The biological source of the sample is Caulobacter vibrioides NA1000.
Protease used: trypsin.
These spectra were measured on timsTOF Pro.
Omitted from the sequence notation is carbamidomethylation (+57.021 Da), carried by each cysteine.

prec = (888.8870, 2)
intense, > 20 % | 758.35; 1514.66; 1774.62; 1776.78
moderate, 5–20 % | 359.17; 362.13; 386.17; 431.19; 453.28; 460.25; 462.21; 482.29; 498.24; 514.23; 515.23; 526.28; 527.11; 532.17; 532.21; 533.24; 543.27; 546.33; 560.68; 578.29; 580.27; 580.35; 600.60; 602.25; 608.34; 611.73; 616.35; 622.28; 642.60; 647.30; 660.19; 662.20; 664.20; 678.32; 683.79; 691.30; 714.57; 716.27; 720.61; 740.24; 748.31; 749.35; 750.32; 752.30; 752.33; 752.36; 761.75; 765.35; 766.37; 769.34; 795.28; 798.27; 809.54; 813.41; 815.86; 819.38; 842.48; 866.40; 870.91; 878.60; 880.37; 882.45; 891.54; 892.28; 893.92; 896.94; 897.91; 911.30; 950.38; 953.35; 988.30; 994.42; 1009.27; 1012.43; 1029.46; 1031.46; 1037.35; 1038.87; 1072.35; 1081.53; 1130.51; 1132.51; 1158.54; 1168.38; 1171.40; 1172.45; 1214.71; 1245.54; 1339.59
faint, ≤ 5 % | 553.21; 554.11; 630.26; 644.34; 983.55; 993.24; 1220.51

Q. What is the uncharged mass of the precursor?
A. (m/z − 1.00728) × 2 = 1775.759 Da.

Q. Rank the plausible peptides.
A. FDPATDTYTGQFEER (99%)

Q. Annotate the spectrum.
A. 431.19 b4; 514.23 b5-H2O; 515.23 y8++; 580.27 y4; 691.30 y5-NH3; 748.31 b7; 765.35 y6; 866.40 y7; 880.37 parent-NH3++; 994.42 b9-H2O; 1012.43 b9; 1029.46 y8; 1130.51 y9; 1245.54 y10; 1514.66 y13; 1776.78 parent

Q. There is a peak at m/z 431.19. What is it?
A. m/z 431.19 is b4: the first 4 residues (FDPA), charge 1+.